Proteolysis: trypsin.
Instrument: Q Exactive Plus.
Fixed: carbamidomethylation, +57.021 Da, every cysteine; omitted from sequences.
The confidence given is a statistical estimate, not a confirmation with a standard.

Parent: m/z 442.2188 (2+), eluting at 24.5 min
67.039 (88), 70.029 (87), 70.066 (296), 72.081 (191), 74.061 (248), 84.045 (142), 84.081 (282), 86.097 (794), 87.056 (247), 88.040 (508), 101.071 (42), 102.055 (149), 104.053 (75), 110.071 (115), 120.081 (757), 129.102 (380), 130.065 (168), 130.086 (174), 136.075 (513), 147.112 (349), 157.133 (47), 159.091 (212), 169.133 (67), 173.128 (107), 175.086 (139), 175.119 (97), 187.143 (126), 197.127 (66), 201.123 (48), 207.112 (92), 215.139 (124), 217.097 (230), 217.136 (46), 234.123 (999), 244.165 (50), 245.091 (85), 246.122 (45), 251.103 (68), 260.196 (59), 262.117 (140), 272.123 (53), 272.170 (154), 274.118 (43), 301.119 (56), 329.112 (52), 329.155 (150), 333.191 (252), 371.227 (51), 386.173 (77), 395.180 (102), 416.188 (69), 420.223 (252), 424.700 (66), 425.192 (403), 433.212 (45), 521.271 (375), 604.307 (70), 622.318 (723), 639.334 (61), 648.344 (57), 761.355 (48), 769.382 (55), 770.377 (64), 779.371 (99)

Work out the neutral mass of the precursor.
Applying (m/z − 1.00728) × 2 yields 882.423 Da.

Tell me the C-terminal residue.
Lysine, K.

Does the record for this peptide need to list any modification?
Modifications to report: none.

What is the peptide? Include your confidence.
NFTTSWK (prob. 0.99)

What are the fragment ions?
{"74.061": "immonium T", "84.081": "immonium K-NH3", "87.056": "a1", "120.081": "immonium F", "129.102": "y1-H2O", "130.086": "y1-NH3", "147.112": "y1", "159.091": "immonium W", "234.123": "a2", "245.091": "b2-NH3", "246.122": "internal-SW-CO", "262.117": "b2", "274.118": "internal-SW", "333.191": "y2", "420.223": "y3", "433.212": "precursor-H2O^2+", "521.271": "y4", "604.307": "y5-H2O", "622.318": "y5", "769.382": "y6"}

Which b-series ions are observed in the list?
b2.

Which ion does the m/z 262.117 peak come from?
The signal at m/z 262.117 corresponds to b2, namely the first 2 residues (NF), charge 1+.

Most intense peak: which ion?
Assignment for m/z 234.123: a2, i.e. the first 2 residues (NF), charge 1+, minus CO.

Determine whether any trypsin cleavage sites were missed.
None present.